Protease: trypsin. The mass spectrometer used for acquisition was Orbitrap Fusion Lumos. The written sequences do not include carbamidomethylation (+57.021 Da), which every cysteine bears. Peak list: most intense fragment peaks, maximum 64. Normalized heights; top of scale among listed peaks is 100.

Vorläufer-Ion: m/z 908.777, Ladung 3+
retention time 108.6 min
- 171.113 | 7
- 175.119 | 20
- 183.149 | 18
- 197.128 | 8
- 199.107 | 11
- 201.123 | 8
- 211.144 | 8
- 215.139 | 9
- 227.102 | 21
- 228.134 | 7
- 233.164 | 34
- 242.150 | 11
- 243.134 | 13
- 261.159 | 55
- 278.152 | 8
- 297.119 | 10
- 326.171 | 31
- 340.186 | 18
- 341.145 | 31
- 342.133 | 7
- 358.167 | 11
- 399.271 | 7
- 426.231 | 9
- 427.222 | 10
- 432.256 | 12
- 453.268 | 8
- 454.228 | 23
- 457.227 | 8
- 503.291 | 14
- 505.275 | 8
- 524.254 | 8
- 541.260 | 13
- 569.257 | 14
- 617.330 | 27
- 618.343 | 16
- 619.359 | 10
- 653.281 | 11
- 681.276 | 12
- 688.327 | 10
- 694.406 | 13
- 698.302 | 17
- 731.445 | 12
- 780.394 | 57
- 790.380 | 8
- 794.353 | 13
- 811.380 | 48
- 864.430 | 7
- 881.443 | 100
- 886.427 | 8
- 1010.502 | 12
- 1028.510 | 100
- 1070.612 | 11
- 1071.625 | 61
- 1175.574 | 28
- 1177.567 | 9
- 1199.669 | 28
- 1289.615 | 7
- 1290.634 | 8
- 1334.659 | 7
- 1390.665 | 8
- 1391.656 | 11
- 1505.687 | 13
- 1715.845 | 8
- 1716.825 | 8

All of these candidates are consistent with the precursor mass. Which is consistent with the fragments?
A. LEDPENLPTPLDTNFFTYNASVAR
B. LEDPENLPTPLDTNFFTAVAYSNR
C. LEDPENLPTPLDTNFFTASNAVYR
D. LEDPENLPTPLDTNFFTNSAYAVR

Answer: A

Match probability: 99%
Ion assignments: 171.11 (int(VA)); 175.12 (y1+); 183.15 (int(LP-CO)); 199.11 (int(PT)); 211.14 (int(LP)); 215.14 (a2+); 227.10 (int(PE)); 228.13 (int(NL)); 243.13 (b2+); 326.17 (int(PLD)); 341.15 (int(PEN)); 358.17 (b3+); 426.23 (int(NLPT)); 432.26 (y4+); 454.23 (int(PENL)); 503.29 (y5+); 541.26 (int(PLDTN)); 617.33 (y6+); 681.28 (b6-NH3+); 688.33 (int(PLDTNF)); 698.30 (b6+); 780.39 (y7+); 794.35 (b7-NH3+); 811.38 (b7+); 864.43 (y8-NH3+); 881.44 (y8+); 1010.50 (y9-H2O+); 1028.51 (y9+); 1175.57 (y10+); 1289.62 (y11+); 1334.66 (b12+); 1390.67 (y12+); 1505.69 (y13+); 1715.85 (y15+)